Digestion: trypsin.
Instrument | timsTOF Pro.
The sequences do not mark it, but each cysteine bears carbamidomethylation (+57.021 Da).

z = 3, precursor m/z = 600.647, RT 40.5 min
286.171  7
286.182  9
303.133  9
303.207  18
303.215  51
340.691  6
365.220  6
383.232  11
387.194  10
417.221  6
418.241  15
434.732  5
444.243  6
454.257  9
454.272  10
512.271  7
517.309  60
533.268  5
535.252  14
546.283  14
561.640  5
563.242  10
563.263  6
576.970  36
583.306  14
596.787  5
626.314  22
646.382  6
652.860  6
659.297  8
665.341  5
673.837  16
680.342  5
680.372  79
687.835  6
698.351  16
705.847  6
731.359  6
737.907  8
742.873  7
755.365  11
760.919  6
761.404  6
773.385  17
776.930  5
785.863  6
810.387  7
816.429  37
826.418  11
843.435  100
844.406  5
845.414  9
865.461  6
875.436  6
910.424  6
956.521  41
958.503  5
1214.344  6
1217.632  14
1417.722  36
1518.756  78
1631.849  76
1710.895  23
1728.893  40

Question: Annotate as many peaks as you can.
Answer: 303.215 -> y2, 418.241 -> y3, 517.309 -> y4, 680.372 -> y5, 340.691 -> y5^2, 843.435 -> y6, 956.521 -> y7, 1217.632 -> y9, 673.837 -> y10^2, 1417.722 -> y11, 1518.756 -> y12, 1631.849 -> y13, 816.429 -> y13^2, 1728.893 -> y14, 576.970 -> y14^3, 383.232 -> b4, 454.272 -> b5, 583.306 -> b6, 286.182 -> y2-NH3, 1710.895 -> y14-H2O, 365.220 -> b4-H2O, 826.418 -> b8-H2O, 512.271 -> PITAE internal, 626.314 -> PITAEN internal

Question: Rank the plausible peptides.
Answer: APITAENFLYYVDKR (99%)